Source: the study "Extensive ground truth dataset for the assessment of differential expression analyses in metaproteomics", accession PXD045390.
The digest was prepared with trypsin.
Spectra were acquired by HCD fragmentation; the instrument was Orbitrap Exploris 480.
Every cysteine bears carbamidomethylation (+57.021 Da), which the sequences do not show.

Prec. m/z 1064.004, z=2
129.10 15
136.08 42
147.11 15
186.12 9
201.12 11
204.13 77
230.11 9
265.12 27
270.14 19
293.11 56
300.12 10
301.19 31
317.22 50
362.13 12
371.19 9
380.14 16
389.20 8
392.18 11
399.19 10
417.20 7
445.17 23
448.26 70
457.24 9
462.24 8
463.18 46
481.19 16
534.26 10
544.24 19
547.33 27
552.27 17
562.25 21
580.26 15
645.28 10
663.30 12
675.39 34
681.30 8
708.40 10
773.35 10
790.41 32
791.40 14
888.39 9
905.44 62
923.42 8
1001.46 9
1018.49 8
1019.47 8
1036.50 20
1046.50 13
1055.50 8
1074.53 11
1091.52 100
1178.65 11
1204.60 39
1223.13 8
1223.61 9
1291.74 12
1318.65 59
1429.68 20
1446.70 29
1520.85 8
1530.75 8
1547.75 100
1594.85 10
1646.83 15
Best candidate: YESTVTQNLWDDGAVMLGK [very high, 99%]
Calculated mass: 2125.9990 Da
Matched intensity: 78%
Backbone bonds with an ion: 16 of 18
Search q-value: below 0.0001
Neutral mass: 2125.993 Da
Order taken from the database: Y1-E2, G13-A14
Annotation:
mz,ion
129.10,y1-H2O
136.08,Imm-Y
147.11,y1
186.12,y2-H2O
201.12,int. TV
204.13,y2
230.11,int. TQ
265.12,a2
293.11,b2
317.22,y3
362.13,b3-H2O
380.14,b3
389.20,int. STVT
417.20,int. ESTV
448.26,y4
457.24,int. TQNL
463.18,b4-H2O
481.19,b4
547.33,y5
552.27,a5
562.25,b5-H2O
580.26,b5
663.30,b6-H2O
675.39,y7
681.30,b6
790.41,y8
905.44,y9
923.42,b8
1018.49,b9-H2O
1019.47,b9-NH3
1036.50,b9
1091.52,y10
1204.60,y11
1318.65,y12
1429.68,y13-NH3
1446.70,y13
1547.75,y14
1646.83,y15